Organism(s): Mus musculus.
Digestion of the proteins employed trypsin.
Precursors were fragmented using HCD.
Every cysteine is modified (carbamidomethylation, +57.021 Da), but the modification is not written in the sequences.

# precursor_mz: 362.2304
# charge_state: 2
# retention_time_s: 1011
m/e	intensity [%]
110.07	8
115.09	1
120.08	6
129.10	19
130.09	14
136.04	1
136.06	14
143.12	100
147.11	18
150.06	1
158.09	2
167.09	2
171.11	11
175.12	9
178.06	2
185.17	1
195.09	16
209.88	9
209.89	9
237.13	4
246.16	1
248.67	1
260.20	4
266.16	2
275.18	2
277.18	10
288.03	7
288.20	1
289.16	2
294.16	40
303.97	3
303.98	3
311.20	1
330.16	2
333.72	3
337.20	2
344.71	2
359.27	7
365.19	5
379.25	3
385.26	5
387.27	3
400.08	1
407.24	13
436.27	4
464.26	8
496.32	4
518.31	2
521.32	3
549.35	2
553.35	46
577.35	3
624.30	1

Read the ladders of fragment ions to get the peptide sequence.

The uncharged mass of the precursor at m/z 362.2304 (2+) is 722.446 Da.

Reading the y ions from the C-terminus, with water plus a proton (19.018) as the start:
y1 147.11: +128.09 = K
y2 260.20: +113.09 = L/I
y3 359.27: +99.07 = V
y4 496.32: +137.05 = H
y5 553.35: +57.03 = G
From the last y ion up to MH+: 170.10 = perhaps A + V, or G + L/I (order unknown)

b series, read from the N-terminus, beginning at a proton (1.007):
b2 171.11: +170.10 = perhaps A + V, or G + L/I (order unknown)
b4 365.19: +194.08 = perhaps G + H (order unknown)
b5 464.26: +99.07 = V
b6 577.35: +113.09 = L/I
Delta (MH+ - H2O - last b): 128.09 = K

Reading, N- to C-terminus: <gap 170.10>GHVLK (unresolved stretches are given as masses). Mass does not tell L from I, so L stands for either.

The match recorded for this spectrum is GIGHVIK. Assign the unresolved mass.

Gap 170.10 -> GI (170.106)
Its calculated mass is 722.444 Da, and the precursor gives 722.446.

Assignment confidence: high
What each peak is: 147.11: y1+, 260.20: y2+, 359.27: y3+, 496.32: y4+, 248.67: y4++, 553.35: y5+, 277.18: y5++, 333.72: y6++, 171.11: b2+, 365.19: b4+, 464.26: b5+, 577.35: b6+, 129.10: y1-H2O+, 130.09: y1-NH3+, 143.12: a2+, 337.20: a4+, 436.27: a5+, 549.35: a6+, 167.09: int GH-CO, 195.09: int GH, 237.13: int HV, 294.16: int GHV, 407.24: int IGHV, 110.07: imm. H